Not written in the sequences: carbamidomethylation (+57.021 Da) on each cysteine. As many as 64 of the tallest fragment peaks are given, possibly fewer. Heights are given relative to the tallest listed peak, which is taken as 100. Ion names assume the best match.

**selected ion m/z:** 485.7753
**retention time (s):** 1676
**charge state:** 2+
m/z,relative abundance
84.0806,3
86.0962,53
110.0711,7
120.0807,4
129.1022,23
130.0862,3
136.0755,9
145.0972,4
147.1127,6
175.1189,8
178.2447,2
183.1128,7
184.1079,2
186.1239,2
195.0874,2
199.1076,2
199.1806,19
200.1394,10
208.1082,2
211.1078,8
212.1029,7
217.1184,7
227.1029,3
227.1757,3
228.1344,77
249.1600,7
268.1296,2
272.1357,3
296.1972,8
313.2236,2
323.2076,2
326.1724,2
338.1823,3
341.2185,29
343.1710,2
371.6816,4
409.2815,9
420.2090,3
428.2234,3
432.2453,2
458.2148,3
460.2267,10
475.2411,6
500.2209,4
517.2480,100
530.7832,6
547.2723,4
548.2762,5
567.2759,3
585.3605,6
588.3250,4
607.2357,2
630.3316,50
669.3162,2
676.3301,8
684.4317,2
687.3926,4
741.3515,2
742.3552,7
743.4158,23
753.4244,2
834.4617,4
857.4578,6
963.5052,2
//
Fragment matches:
86.0962	imm. L/I
175.1189	y1
199.1806	internal LI-CO
200.1394	a2
211.1078	b2-NH3
227.1757	internal LI
228.1344	b2
272.1357	y2-NH3
313.2236	a3
323.2076	b3-H2O
341.2185	b3
460.2267	y5
500.2209	y6-NH3
517.2480	y6
630.3316	y7
743.4158	y8
857.4578	y9
Suggested sequence: LNLIGGGGNR
Probability: 99%
Could also be: n/a
Calculated monoisotopic mass: 969.5356 Da | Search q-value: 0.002 | Precursor neutral mass: 969.536 Da | Order not shown by the fragments: G6-N9

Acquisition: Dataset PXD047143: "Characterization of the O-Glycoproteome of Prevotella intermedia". The sample derives from Prevotella intermedia ATCC 25611 = DSM 20706. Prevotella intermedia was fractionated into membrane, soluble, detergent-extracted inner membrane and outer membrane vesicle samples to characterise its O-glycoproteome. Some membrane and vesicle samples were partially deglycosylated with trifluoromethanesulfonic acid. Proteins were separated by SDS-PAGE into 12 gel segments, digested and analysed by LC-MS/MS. Sample conditions: strain: ATCC 25611. enzyme=trypsin. The spectra were recorded on Orbitrap Fusion Lumos.